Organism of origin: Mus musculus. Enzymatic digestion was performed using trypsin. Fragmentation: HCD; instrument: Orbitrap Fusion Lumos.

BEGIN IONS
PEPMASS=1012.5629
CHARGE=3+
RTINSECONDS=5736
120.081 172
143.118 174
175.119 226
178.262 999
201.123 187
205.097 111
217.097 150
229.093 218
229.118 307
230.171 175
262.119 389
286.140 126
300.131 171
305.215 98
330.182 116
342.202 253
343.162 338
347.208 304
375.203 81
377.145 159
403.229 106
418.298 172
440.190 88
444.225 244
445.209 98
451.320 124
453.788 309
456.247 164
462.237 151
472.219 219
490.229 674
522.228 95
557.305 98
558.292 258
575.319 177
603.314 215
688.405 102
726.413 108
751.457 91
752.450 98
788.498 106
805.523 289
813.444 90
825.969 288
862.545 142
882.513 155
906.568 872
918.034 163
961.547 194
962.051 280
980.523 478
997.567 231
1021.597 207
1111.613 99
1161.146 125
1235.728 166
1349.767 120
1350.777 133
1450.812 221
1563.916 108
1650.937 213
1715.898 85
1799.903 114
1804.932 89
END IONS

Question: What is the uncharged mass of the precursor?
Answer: 3034.667 Da, the result of (m/z minus 1.00728) times 3.

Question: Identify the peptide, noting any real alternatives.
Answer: FGGIDILVNNASAISLTNTLDTPTK(tmtpro)R
Match confidence: near certain, 99%

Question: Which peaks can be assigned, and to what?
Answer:
- immonium F, 120.08
- y_1, 175.12
- int(IS), 201.12
- b_2, 205.10
- int(NN), 229.09
- int(ID), 229.12
- b_3, 262.12
- int(GID), 286.14
- int(NNA), 300.13
- tag ion, 305.22
- int(IDI), 342.20
- int(GGID), 343.16
- a_4, 347.21
- b_4, 375.20
- y_5++, 453.79
- a_5, 462.24
- b_5-H2O, 472.22
- b_5, 490.23
- a_6, 575.32
- b_6, 603.31
- y_4-NH3, 788.50
- y_4, 805.52
- y_12++, 825.97
- y_13++, 882.51
- y_5, 906.57
- y_14++, 918.03
- y_15++, 961.55
- y_15++ iso1, 962.05
- y_6, 1021.60
- y_8, 1235.73
- y_9, 1349.77
- y_9 iso1, 1350.78
- y_10, 1450.81
- y_11, 1563.92
- y_12, 1650.94

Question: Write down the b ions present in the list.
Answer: b2, b3, b4, b5 and b6.

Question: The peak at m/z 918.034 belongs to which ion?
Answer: The signal at m/z 918.034 corresponds to y_14++, namely the last 14 residues (AISLTNTLDTPTKR), charge 2+.

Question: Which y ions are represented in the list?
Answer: y1, y4, y5, y6, y8, y9, y10, y11, y12, y13, y14 and y15.

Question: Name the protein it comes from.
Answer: Hydroxysteroid dehydrogenase-like protein 2 (Hsdl2, Q2TPA8), residues 92 to 117 (shared; other genes: 1).